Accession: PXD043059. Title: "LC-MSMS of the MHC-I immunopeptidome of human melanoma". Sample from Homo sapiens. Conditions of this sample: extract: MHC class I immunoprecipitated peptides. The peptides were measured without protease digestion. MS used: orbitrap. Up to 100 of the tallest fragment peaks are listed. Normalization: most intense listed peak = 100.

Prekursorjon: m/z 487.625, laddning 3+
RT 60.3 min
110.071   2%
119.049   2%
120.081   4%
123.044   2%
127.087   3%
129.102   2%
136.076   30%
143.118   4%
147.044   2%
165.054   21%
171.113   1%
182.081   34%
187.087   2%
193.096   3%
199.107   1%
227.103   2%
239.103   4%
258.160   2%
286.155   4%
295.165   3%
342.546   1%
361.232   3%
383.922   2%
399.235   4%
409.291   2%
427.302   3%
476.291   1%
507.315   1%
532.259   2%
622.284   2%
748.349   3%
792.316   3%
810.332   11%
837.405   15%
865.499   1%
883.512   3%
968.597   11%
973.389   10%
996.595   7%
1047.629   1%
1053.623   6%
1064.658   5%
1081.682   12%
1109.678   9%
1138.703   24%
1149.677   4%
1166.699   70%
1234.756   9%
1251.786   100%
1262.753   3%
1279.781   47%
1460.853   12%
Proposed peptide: RIEERKAIIGLY (prob. 99%)
Modifications: none
Formula: C66H113N19O18
Calculated mass: 1459.8511 Da
Explained intensity: 74%
Cleavages seen: 6 of 11
Protein's organism: Homo sapiens
Residues whose order the peaks leave open: R1-E3, E4-A7
What each peak is: 127.087 b2-NH3(2+) | 136.076 Y immonium | 143.118 internal-IG-CO | 171.113 internal-IG | 182.081 y1 | 295.165 y2 | 399.235 b3 | 865.499 b7-H2O | 883.512 b7 | 968.597 a8 | 996.595 b8 | 1081.682 a9 | 1109.678 b9 | 1138.703 a10 | 1149.677 b10-NH3 | 1166.699 b10 | 1251.786 a11 | 1262.753 b11-NH3 | 1279.781 b11 | 1460.853 precursor